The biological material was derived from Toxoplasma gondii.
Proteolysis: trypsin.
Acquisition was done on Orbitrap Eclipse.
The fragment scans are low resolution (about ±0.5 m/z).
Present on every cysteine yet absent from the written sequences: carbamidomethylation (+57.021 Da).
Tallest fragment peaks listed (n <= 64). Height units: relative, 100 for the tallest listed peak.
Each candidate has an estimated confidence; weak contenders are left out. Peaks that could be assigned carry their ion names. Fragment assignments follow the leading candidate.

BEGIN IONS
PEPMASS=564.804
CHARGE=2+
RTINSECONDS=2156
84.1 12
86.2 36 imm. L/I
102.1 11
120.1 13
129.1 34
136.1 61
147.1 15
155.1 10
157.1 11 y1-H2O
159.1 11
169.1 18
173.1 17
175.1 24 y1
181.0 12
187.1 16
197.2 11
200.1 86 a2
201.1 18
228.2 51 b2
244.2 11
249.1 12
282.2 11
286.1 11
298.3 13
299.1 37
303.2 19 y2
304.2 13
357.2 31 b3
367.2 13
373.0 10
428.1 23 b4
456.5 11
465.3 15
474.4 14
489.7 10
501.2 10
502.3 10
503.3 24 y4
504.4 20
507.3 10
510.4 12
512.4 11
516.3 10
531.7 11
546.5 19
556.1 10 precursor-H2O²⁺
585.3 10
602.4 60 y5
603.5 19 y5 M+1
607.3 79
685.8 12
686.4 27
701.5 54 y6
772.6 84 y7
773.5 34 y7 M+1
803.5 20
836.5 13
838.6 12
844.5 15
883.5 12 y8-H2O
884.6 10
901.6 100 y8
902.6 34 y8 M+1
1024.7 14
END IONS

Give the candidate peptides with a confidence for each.
NLEAVVAEQR - high

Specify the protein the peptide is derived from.
Uncharacterized protein (TGME49_226290, S8GFA6), residues 191 to 200.